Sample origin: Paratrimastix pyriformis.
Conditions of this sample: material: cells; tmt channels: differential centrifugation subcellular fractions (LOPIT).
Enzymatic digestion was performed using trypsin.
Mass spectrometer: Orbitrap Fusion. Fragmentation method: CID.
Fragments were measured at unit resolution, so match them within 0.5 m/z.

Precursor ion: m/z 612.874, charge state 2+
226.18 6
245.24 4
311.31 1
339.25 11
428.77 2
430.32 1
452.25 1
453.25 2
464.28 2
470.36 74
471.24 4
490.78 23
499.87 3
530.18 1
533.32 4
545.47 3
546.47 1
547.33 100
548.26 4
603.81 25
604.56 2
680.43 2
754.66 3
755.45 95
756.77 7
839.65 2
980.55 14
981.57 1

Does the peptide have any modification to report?
Yes, modified as follows: a TMT 6/10/11-plex tag on the N-terminus.

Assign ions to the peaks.
b5	755.45
y4	470.36
precursor-H2O++	603.81
b7	980.55
y2	245.24
y4 isotope	471.24
b3	545.47
y6	680.43
b7 isotope	981.57
b2	430.32
b3 isotope	546.47

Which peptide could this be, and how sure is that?
[TMT6plex]-VTDPLPQLL, 99%

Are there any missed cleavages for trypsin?
None.

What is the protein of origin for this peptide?
Narbonolide/10-deoxymethynolide synthase PikA1 (PAPYR_8948, A0ABQ8U9J5), residues 2357 to 2365.

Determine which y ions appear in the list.
y2, y4 and y6.

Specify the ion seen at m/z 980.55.
What appears at m/z 980.55 is b7, namely the first 7 residues (VTDPLPQ), charge 1+.